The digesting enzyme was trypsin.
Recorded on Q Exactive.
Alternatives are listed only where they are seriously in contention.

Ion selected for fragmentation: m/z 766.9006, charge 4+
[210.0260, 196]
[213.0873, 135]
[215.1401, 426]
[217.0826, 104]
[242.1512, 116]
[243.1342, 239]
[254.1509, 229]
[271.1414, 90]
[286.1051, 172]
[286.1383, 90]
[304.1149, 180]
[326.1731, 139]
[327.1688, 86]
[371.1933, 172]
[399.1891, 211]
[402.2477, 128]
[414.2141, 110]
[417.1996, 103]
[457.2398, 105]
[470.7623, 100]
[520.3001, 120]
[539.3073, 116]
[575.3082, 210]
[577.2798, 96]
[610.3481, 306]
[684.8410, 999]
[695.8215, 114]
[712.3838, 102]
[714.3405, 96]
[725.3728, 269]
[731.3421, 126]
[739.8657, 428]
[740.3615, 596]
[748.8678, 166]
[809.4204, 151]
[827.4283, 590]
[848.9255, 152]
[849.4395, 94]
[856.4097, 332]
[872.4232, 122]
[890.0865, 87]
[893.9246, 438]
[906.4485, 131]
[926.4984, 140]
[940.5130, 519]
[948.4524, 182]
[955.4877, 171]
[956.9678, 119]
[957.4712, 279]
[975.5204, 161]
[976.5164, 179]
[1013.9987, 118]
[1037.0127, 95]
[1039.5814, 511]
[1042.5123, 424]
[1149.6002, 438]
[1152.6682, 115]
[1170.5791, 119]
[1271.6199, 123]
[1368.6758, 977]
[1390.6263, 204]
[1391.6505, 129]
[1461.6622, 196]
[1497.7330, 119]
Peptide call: IAGSQLQELVITDSIQPTQSVMDAHNIR, probability 98%
Mods: none; Formula: C130H218N38O45S; Theoretical neutral mass: 3063.5659 Da; Precursor mass error: +2.4 ppm; Explained intensity: 66%; Backbone bonds with an ion: 19 of 27; Observed mass: 3063.573 Da; Order not shown by the fragments: I1-G3, S4-Q5, L6-E8, S14-I15, N26-R28
Fragment ions:
y3	402.2477
y4	539.3073
y5	610.3481
y6	725.3728
y7	856.4097
y8	955.4877
y9	1042.5123
y10	1170.5791
y11	1271.6199
y12	1368.6758
y12²⁺	684.8410
y13²⁺	748.8678
y15²⁺	848.9255
y16²⁺	906.4485
y17²⁺	956.9678
b3	242.1512
b5	457.2398
b8	827.4283
b9	940.5130
b10	1039.5814
b11	1152.6682
y10-NH3²⁺	577.2798
y13-H2O²⁺	739.8657
y13-NH3²⁺	740.3615
y17-NH3²⁺	948.4524
b8-H2O	809.4204
IT internal	215.1401
TD internal	217.0826
EL internal	243.1342
TDS-H2O internal	286.1051
TDS internal	304.1149
QPT internal	327.1688
LQE internal	371.1933
ITDS internal	417.1996